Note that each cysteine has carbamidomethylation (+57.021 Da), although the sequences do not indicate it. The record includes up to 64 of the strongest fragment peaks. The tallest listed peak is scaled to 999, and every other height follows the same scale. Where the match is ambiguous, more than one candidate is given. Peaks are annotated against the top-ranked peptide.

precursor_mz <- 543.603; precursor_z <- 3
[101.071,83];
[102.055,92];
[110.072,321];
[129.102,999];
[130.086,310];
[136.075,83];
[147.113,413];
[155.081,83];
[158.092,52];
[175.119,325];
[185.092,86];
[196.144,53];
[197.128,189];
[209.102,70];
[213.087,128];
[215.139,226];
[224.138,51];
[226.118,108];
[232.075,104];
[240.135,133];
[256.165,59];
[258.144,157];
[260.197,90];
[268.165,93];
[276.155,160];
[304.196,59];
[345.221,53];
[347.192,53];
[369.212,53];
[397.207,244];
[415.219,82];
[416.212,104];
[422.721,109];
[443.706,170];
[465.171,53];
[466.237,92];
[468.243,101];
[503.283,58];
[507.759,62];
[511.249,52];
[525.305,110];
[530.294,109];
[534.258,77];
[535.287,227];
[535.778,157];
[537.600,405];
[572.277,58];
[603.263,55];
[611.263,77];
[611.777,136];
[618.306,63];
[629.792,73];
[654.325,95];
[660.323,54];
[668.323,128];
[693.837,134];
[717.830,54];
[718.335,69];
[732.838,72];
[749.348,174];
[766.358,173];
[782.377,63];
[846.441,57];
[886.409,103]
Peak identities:
102.055	a1
110.072	imm H
129.102	y1-H2O
130.086	y1-NH3
147.113	y1
215.139	a2
258.144	y2-H2O
276.155	y2
443.706	y7++
468.243	b4-H2O
503.283	y4
507.759	y8++
537.600	p-H2O+++
572.277	y9++
611.777	b10-H2O++
618.306	y5
629.792	y10++
668.323	b11-H2O++
693.837	y11++
732.838	b12-H2O++
749.348	y6
886.409	y7
Proposed sequence: EIKDEKHMDNLEK, 99%
Mods: none; Explained intensity: 52%; Bonds covered: 10 of 12; Taxon: Mus musculus; Observed mass: 1627.787 Da; Stretches of unproven order: E1-I2, N10-L11

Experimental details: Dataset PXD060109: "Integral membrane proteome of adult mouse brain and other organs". Sample organism: Mus musculus. The sample: genotype: wild type; material: intestine; extract: integral membrane fraction (carbonate-extracted); time: adult. Protease used: trypsin.